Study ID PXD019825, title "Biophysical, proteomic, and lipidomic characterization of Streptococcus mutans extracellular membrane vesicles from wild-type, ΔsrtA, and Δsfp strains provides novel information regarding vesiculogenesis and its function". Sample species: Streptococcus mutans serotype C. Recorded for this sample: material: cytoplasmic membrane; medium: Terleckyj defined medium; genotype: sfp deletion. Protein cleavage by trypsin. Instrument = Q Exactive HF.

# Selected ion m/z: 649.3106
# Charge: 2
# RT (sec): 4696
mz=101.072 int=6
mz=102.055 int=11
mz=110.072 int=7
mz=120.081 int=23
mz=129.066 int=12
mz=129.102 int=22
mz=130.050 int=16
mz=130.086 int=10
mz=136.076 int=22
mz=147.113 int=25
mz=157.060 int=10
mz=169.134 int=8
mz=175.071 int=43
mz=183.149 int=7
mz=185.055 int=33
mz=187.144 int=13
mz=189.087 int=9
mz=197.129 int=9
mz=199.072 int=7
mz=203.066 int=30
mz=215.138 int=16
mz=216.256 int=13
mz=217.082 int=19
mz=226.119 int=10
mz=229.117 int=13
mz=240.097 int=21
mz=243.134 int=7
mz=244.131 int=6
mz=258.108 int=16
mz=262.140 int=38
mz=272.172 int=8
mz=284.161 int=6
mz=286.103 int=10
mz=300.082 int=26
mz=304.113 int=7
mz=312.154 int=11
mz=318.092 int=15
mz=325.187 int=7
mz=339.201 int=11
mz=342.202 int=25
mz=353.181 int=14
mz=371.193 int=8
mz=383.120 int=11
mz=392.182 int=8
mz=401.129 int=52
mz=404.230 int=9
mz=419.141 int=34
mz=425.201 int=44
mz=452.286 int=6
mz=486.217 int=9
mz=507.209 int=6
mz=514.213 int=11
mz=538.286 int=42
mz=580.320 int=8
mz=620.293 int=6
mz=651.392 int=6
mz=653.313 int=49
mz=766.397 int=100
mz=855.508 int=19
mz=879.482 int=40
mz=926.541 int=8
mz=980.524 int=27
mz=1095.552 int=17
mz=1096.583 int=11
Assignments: {"y1": 147.113, "y2": 262.140, "y3": 425.201, "y4": 538.286, "y5": 653.313, "y6": 766.397, "y7": 879.482, "y8": 980.524, "y9": 1095.552, "b2": 203.066, "b3": 318.092, "b4": 419.141, "y1-H2O": 129.102, "y1-NH3": 130.086, "y2-H2O": 244.131, "b2-H2O": 185.055, "b3-H2O": 300.082, "b4-H2O": 401.129, "b5-H2O": 514.213, "a2": 175.071, "int TI-CO": 187.144, "int DT-CO": 189.087, "int TI-H2O": 197.129, "int DT-H2O": 199.072, "int TI": 215.138, "int DT": 217.082, "int ID": 229.117, "int SDT-H2O": 286.103, "int SDT": 304.113, "int IID": 342.202, "int DLY": 392.182, "int DLYD": 507.209, "imm Y": 136.076}
Putative peptide: DSDTIIDLYDK
Assignment confidence: very high, 99%
Modified residues: none
Theoretical neutral mass: 1296.6085 Da
Backbone bonds with an ion: 9 of 10
From protein: Alpha-1,4 glucan phosphorylase (glgP, A0AAX1K2T9)
Location: 642-652
Protein's organism: Streptococcus mutans